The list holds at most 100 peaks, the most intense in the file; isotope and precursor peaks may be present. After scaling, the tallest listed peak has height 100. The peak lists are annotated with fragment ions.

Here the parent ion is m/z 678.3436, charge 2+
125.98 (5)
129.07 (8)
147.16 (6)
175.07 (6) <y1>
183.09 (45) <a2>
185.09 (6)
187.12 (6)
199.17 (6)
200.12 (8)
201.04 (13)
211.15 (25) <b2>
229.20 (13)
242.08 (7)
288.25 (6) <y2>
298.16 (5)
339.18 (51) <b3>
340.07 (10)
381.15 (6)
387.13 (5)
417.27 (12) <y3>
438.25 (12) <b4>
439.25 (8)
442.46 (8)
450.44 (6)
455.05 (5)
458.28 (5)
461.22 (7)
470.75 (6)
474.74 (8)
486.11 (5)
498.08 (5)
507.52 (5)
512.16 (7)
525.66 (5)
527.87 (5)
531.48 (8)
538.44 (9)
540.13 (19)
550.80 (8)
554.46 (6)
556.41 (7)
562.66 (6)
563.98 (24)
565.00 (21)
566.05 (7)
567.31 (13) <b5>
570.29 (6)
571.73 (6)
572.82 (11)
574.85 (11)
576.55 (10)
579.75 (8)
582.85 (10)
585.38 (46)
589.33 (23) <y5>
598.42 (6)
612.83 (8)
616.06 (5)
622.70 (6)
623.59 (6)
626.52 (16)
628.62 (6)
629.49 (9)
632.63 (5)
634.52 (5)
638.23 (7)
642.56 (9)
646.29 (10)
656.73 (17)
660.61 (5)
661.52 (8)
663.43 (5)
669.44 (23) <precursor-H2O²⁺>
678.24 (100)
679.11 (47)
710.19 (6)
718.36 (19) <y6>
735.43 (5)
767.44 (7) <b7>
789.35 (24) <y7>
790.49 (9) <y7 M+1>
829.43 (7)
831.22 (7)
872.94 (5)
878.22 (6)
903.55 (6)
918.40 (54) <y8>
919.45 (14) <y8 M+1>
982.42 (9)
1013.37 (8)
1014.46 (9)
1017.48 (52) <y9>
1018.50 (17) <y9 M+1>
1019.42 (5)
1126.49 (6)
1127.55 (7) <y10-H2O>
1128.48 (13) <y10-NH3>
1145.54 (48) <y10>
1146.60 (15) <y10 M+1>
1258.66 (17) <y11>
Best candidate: PLQVEAEGDELR
Est. probability: 99%
Runners-up: none found
Mods: none
Calculated monoisotopic mass: 1354.6729 Da
Share of listed intensity explained: 40%
Bonds covered: 10 of 11
Observed mass: 1354.673 Da

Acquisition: The digest was prepared with trypsin. Instrument = Orbitrap Fusion; fragmentation = HCD. The fragment scans are low resolution (about ±0.5 m/z).